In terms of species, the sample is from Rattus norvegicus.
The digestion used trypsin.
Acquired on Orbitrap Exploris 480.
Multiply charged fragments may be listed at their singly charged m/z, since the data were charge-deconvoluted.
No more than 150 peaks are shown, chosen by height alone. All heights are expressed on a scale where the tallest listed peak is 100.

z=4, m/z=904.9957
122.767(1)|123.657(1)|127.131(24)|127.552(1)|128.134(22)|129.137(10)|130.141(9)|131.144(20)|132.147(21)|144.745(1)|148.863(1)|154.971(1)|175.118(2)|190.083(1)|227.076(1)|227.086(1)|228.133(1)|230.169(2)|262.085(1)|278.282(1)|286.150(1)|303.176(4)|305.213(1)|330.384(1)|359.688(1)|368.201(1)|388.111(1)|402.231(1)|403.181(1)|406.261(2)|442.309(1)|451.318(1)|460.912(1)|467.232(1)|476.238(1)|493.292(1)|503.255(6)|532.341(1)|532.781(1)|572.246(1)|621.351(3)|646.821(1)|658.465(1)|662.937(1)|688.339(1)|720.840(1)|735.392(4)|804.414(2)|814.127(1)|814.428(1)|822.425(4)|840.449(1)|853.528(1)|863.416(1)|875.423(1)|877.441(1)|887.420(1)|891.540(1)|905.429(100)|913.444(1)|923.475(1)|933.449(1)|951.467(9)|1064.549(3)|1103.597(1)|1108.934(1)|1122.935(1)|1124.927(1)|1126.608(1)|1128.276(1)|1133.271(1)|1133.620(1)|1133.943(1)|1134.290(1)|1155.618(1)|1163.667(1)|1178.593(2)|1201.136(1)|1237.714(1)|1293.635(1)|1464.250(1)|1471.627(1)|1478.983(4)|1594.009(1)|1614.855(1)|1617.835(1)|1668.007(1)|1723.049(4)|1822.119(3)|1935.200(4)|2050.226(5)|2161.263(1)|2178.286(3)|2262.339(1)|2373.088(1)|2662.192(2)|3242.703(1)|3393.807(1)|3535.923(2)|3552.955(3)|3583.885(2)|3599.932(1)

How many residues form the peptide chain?
Number of residues: 20.

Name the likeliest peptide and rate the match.
(+304.21)-TSQNSELNNM(+15.99)QDLVEDYK(+304.21)K(+304.21)K(+304.21)
Posterior probability: 0.99
Not ruled out: none found

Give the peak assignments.
451.318 y1; 442.309 y2^2; 658.465 y3^2; 1478.983 y4; 1594.009 y5; 1723.049 y6; 1822.119 y7; 1935.200 y8; 2050.226 y9; 2178.286 y10; 406.261 b1; 493.292 b2; 621.351 b3; 735.392 b4; 822.425 b5; 951.467 b6; 1064.549 b7; 1178.593 b8; 2161.263 y10-17; 804.414 b5-18; 933.449 b6-18; 923.475 a6; 228.133 internal LN; 262.085 internal NM(+15.99); 305.213 whole tag; 127.131 tag reporter; 128.134 tag reporter; 129.137 tag reporter; 130.141 tag reporter; 131.144 tag reporter; 132.147 tag reporter

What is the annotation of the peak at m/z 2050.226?
Identity of m/z 2050.226: y9 - the last 9 residues (DLVEDYKKK), charge 1+.

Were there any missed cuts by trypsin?
After K18 and K19; 2 in total.